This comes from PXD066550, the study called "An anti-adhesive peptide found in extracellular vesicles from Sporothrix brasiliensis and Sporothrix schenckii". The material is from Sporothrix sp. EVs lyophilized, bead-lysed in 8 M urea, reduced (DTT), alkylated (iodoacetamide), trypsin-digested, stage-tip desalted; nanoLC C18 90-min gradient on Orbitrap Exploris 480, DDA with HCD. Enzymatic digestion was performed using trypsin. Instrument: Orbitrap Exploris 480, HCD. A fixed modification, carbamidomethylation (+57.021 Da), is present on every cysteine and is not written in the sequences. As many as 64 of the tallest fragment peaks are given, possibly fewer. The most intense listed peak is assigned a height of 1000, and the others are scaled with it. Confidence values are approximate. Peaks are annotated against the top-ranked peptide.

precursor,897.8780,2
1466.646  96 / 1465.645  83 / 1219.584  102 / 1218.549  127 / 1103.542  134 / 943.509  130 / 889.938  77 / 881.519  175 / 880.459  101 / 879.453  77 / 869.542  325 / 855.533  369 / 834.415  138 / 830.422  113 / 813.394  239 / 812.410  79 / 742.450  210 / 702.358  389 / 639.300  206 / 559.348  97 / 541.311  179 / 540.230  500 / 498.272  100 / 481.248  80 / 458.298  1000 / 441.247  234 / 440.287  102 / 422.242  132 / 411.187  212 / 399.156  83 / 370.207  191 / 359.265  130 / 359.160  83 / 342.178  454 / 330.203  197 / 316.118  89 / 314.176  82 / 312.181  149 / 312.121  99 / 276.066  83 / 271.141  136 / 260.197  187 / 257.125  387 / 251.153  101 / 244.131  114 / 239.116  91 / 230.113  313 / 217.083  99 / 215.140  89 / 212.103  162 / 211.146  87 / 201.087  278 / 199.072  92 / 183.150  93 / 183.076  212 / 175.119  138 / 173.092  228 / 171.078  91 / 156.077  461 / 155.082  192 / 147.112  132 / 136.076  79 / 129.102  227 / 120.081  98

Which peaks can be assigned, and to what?
120.081 F immonium
156.077 y(1)
173.092 a(2)
183.076 b(2)-18
201.087 b(2)
239.116 y(2)-18
257.125 y(2)
312.121 b(3)-18
370.207 y(3)
399.156 b(4)-18
481.248 y(4)-17
498.272 y(4)
702.358 y(6)
812.410 y(7)-18
813.394 y(7)-17
830.422 y(7)
943.509 y(8)
1103.542 y(9)
1218.549 y(10)
1465.645 y(12)
1466.646 y(12) 13C

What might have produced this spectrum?
EAESCDCLQGFQITH [firm]

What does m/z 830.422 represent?
That's y(7) at m/z 830.422, in other words the last 7 residues (QGFQITH), charge 1+.

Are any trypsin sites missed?
None present.

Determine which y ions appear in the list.
y1, y2, y3, y4, y6, y7, y8, y9, y10 and y12.

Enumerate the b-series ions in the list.
b2.